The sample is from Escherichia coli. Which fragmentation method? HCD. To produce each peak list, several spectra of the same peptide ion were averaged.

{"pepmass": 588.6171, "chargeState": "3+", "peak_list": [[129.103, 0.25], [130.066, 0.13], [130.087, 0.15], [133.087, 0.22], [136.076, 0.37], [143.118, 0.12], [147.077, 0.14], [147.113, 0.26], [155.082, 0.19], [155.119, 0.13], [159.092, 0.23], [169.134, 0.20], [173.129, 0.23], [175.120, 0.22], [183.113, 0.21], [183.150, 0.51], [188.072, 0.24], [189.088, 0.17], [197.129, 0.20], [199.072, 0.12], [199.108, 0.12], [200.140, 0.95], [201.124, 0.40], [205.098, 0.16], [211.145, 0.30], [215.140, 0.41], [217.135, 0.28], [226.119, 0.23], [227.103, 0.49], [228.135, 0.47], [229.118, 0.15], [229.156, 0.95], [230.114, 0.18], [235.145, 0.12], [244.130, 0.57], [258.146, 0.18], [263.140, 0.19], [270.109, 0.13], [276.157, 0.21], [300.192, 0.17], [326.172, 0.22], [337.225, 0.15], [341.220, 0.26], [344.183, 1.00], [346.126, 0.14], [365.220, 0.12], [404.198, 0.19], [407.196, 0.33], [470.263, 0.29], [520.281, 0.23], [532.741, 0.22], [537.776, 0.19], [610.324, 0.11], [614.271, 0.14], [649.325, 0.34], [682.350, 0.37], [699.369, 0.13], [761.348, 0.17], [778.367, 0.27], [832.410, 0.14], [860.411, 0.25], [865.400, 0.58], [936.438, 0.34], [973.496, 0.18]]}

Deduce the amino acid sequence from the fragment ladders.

Precursor at m/z 588.6171 and 3+, hence neutral mass 1762.829 Da.

y ladder, read from the C-terminal end, beginning with water plus a proton (19.018):
y1 147.113: +128.095 = K
y2 276.157: +129.044 = E
y3 407.196: +131.039 = M
y4 520.281: +113.085 = L/I
y5 649.325: +129.044 = E
y6 778.367: +129.042 = E
y7 865.400: +87.033 = S
y8 936.438: +71.038 = A
Last y ion to MH+: 827.40 = residues left unassigned

b series (read from the N-terminus; start 1.007, a proton):
b2 228.135: +227.128 = tentatively A + R, or L/I + N, or Q + V, order unknown
b3 341.220: +113.085 = L/I
b4 470.263: +129.043 = E
b? 699.369: +229.106 = tentatively Q + T, order unknown

The complement of y 936.438 lies 129.04 from b 699.369: E

From these steps alone: <227.128>LE<229.106>EASEELMEK. L stands for leucine or isoleucine, which have the same mass.

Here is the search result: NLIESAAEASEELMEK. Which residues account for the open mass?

Gap 227.128 -> NL (227.127)
Gap 229.106 -> SAA (229.106)
The whole peptide comes to 1762.829 Da, against 1762.829 measured.

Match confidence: high, 99%
Interpreted peaks: 147.113 y1, 276.157 y2, 407.196 y3, 520.281 y4, 649.325 y5, 778.367 y6, 865.400 y7, 936.438 y8, 228.135 b2, 341.220 b3, 470.263 b4, 699.369 b7, 129.103 y1-H2O, 130.087 y1-NH3, 258.146 y2-H2O, 761.348 y6-NH3, 610.324 b6-H2O, 200.140 a2, 230.114 int SAA, 346.126 int SEE